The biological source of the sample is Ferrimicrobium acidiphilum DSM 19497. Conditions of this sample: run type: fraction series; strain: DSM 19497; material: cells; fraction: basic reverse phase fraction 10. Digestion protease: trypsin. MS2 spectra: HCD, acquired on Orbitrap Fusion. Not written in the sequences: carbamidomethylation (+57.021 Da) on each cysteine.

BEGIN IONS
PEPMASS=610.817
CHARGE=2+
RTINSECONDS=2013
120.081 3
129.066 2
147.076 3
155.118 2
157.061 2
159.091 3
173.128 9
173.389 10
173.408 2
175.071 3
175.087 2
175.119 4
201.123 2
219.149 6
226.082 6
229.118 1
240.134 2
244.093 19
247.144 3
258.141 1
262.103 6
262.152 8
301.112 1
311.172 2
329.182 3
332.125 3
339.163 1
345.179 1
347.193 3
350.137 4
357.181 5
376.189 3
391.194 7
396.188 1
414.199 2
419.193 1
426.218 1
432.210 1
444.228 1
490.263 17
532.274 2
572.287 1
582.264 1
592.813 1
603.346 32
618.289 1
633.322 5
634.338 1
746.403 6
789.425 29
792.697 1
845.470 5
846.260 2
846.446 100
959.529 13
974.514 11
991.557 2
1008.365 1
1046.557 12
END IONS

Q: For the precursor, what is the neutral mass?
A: It is 1219.619 Da, since (m/z − 1.00728) × 2 gives that value.

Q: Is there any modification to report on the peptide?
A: No modifications to list.

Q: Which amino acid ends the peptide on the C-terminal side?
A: R = arginine.

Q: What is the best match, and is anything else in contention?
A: SSSIGWLVESR (99%)

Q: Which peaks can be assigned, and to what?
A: y7 = 846.446, y5 = 603.346, y6 = 789.425, b3-H2O = 244.093, y4 = 490.263, y8 = 959.529, y9 = 1046.557, internal-SI-CO = 173.128, y2 = 262.152, y3 = 391.194, b3 = 262.103, b4-H2O = 357.181, y1 = 175.119, a2 = 147.076, b2 = 175.071, immonium W = 159.091, internal-SI = 201.123, b2-H2O = 157.061, b5-H2O = 414.199, b5 = 432.210, b6 = 618.289, internal-VE = 229.118, internal-SSIG = 345.179
Probable second peptide in the scan: FVEVLTLEDR/2 at m/z 610.83, with b2 = 247.144, b3 = 376.189, y4 = 532.274, y5 = 633.322, y6 = 746.403, y7 = 845.470, y8 = 974.514